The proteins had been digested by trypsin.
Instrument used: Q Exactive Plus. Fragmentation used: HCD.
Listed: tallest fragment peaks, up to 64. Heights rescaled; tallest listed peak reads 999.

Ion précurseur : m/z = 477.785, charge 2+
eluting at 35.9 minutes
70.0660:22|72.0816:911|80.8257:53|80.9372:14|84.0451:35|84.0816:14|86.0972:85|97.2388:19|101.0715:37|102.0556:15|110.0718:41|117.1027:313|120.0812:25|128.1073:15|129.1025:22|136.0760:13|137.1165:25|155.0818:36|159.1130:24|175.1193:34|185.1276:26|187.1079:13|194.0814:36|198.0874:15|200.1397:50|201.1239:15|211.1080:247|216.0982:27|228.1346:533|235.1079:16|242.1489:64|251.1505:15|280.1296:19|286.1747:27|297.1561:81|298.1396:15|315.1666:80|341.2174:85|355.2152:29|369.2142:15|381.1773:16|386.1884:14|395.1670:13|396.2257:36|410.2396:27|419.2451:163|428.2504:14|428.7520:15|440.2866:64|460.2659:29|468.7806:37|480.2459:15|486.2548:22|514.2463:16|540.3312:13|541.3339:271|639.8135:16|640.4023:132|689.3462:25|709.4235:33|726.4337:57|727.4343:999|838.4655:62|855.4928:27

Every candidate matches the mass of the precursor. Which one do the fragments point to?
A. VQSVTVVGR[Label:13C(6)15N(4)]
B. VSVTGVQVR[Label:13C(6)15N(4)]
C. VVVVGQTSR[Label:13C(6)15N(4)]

A
Count the b and y ions that match: 11 for A, 5 for B and 3 for C.

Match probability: 0.99
Annotated peaks:
727.4343 y7
72.0816 Imm-V
228.1346 b2
541.3339 y5
211.1080 b2-NH3
419.2451 y8-H2O^2+
640.4023 y6
341.2174 y3
297.1561 b3-H2O
315.1666 b3
242.1489 y2
440.2866 y4
838.4655 y8-NH3
200.1397 a2
101.0715 Imm-Q
468.7806 precursor-H2O^2+
396.2257 b4-H2O
84.0451 Imm-Q-NH3
709.4235 y7-H2O
355.2152 y7-H2O^2+
216.0982 int QS
855.4928 y8
185.1276 y1
159.1130 int SV-CO
201.1239 int VT
198.0874 int QS-H2O
428.7520 y8^2+ isotope
298.1396 b3-NH3
428.2504 y8^2+
187.1079 int SV